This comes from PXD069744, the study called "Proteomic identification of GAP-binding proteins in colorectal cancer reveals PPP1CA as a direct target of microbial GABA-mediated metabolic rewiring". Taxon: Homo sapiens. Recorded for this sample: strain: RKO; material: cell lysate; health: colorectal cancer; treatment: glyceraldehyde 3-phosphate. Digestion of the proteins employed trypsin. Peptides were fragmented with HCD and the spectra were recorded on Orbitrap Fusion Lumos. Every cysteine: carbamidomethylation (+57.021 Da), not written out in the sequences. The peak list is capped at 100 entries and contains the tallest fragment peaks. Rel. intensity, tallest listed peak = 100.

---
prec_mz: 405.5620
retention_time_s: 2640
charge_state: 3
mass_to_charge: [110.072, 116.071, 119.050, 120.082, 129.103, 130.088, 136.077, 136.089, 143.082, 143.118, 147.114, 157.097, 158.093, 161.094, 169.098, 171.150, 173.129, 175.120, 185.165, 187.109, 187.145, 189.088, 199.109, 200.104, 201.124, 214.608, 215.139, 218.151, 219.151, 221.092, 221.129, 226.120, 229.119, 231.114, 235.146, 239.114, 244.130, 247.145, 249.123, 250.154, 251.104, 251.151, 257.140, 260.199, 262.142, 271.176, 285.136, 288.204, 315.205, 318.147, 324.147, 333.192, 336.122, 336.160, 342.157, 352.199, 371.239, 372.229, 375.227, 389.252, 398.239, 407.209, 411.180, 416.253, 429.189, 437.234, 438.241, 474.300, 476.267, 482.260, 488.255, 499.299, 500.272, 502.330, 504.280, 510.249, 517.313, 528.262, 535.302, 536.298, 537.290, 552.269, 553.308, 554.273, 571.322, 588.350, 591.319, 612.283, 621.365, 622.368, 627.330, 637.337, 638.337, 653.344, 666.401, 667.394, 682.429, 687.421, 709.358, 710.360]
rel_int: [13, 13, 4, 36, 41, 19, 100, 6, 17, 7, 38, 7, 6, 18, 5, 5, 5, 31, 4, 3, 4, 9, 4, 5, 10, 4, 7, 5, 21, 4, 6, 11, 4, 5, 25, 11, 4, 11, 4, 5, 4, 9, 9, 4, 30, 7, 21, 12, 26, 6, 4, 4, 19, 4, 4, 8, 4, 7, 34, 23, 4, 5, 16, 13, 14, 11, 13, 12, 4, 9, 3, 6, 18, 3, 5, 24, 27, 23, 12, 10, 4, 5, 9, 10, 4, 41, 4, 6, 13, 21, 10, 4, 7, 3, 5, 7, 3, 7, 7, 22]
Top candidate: HFGSVVAQTIR
Posterior probability: 99%
Other possibilities: -
Modifications: none
Elemental formula: C54H87N17O15
Theoretical neutral mass: 1213.6568 Da
Precursor error: +6.1 ppm
Cleavages seen: 9 of 10
From protein: FAS-associated factor 1 (FAF1, Q9UNN5)
Species: Homo sapiens
Residues the ladder does not order: H1-F2
Fragment ions: imm H = 110.072, imm F = 120.082, y1-NH3 = 158.093, y1 = 175.120, int(GSV-H2O) = 226.120, int(GSV) = 244.130, y4-H2O^2+ = 250.154, a2 = 257.140, y2-NH3 = 271.176, b2 = 285.136, y2 = 288.204, b3-H2O = 324.147, b3 = 342.157, y3-H2O = 371.239, y3-NH3 = 372.229, y3 = 389.252, int(VVAQ) = 398.239, b4-H2O = 411.180, b4 = 429.189, y4-H2O = 499.299, b5-H2O = 510.249, y4 = 517.313, b5 = 528.262, y5-NH3 = 571.322, y5 = 588.350, b6 = 627.330, y6 = 687.421